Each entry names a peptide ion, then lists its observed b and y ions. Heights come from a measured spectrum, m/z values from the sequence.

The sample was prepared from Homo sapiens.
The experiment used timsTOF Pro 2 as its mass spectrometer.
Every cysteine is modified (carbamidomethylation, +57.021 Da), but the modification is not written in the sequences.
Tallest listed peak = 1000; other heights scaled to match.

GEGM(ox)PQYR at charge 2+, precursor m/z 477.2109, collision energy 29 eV
244.093/237 (b3)
338.182/177 (y2)
391.128/180 (b4)
466.241/242 (y3)
563.294/1000 (y4)
710.329/87 (y5)
767.350/172 (y6)
896.393/177 (y7)

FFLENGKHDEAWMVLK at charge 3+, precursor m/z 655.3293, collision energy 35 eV
295.144/110 (b2)
408.228/466 (b3)
564.779/1000 (y9(2+))
651.314/373 (b5)
657.337/737 (y11(2+))
714.359/491 (y12(2+))
747.422/610 (y6)
778.880/313 (y13(2+))
835.422/881 (y14(2+))
836.430/839 (b7)
876.465/271 (y7)
908.956/585 (y15(2+))
909.438/593 (b15(2+))
991.492/254 (y8)
1128.551/924 (y9)
1427.710/356 (y12)

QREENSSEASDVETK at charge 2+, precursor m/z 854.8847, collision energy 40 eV
248.160/1000 (y2)
414.210/862 (b3)
476.271/644 (y4)
678.330/586 (y6)
749.368/322 (y7)
1461.609/529 (b13)

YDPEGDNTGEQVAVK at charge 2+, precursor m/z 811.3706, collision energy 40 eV
279.098/872 (b2)
317.218/844 (y3)
505.193/83 (b4)
544.345/1000 (y5)
562.214/890 (b5)
673.388/670 (y6)
677.241/202 (b6)
730.409/413 (y7)
831.457/523 (y8)
892.332/413 (b8)
945.500/275 (y9)
1060.527/578 (y10)
1078.396/193 (b10)
1117.548/514 (y11)
1246.591/349 (y12)
1305.523/816 (b12)
1343.644/523 (y13)
1376.560/358 (b13)

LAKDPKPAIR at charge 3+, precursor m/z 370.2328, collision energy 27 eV
288.203/660 (y2)
292.698/849 (y5(2+))
341.224/780 (y6(2+))
359.240/535 (y3)
428.250/1000 (b4)
456.293/780 (y4)
498.303/585 (y9(2+))
584.388/126 (y5)
681.441/616 (y6)
796.468/371 (y7)
924.562/390 (y8)

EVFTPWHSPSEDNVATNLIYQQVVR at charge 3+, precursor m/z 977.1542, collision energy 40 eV
477.234/1000 (b4)
501.314/738 (y4)
629.373/336 (y5)
652.870/672 (y11(2+))
792.436/746 (y6)
813.365/598 (b14(2+))
848.884/508 (b15(2+))
905.520/369 (y7)
984.457/615 (b8)
1012.971/74 (b18(2+))
1018.604/328 (y8)
1168.542/320 (b10)
1227.114/738 (y21(2+))
1233.695/361 (y10)
1279.103/836 (b22(2+))
1378.172/410 (b24(2+))

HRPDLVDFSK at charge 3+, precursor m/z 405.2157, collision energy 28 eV
253.627/669 (b4(2+))
381.213/578 (y3)
417.217/584 (b7(2+))
490.751/873 (b8(2+))
496.240/1000 (y4)
506.247/507 (b4)
595.309/430 (y5)
619.331/401 (b5)
718.399/479 (b6)
833.426/423 (b7)

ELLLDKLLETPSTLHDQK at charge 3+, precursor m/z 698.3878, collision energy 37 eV
275.171/600 (y2)
356.218/776 (b3)
390.198/528 (y3)
414.714/584 (y7(2+))
463.241/592 (y8(2+))
469.302/656 (b4)
513.764/520 (y9(2+))
527.257/664 (y4)
578.286/600 (y10(2+))
584.329/440 (b5)
640.341/664 (y5)
676.887/488 (b12(2+))
691.370/744 (y12(2+))
712.424/616 (b6)
741.389/72 (y6)
755.417/1000 (y13(2+))
812.931/520 (y14(2+))
825.508/568 (b7)
828.421/808 (y7)
869.473/760 (y15(2+))
909.996/560 (b16(2+))
925.474/632 (y8)
926.015/728 (y16(2+))
938.592/520 (b8)
974.025/696 (b17(2+))
1026.521/416 (y9)
1067.635/584 (b9)
1155.564/472 (y10)
1168.682/472 (b10)
1268.648/432 (y11)
1381.732/176 (y12)

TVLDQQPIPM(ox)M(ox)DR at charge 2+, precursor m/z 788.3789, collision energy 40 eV
201.123/600 (b2)
290.146/792 (y2)
314.207/513 (b3)
437.181/443 (y3)
557.293/748 (b5)
584.217/669 (y4)
681.269/687 (y5)
685.352/843 (b6)
782.404/235 (b7)
794.354/487 (y6)
891.406/870 (y7)
895.488/652 (b8)
1019.465/1000 (y8)
1147.523/348 (y9)
1262.550/87 (y10)
1375.634/78 (y11)

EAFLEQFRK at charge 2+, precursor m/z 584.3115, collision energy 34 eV
303.214/531 (y2)
348.155/354 (b3)
450.282/388 (y3)
578.341/381 (y4)
707.383/912 (y5)
820.468/939 (y6)
967.536/1000 (y7)
1021.510/333 (b8)
1038.573/265 (y8)

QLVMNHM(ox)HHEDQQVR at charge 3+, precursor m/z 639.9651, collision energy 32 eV
242.150/480 (b2)
341.218/1000 (b3)
402.246/552 (y3)
456.220/184 (y7(2+))
524.750/464 (y8(2+))
530.305/616 (y4)
598.267/920 (y9(2+))
645.331/440 (y5)
666.797/752 (y10(2+))
723.818/608 (y11(2+))
774.374/464 (y6)
789.338/728 (y12(2+))
838.873/704 (y13(2+))
895.415/672 (y14(2+))
911.433/568 (y7)
1007.455/256 (b8)
1048.492/352 (y8)
1195.527/416 (y9)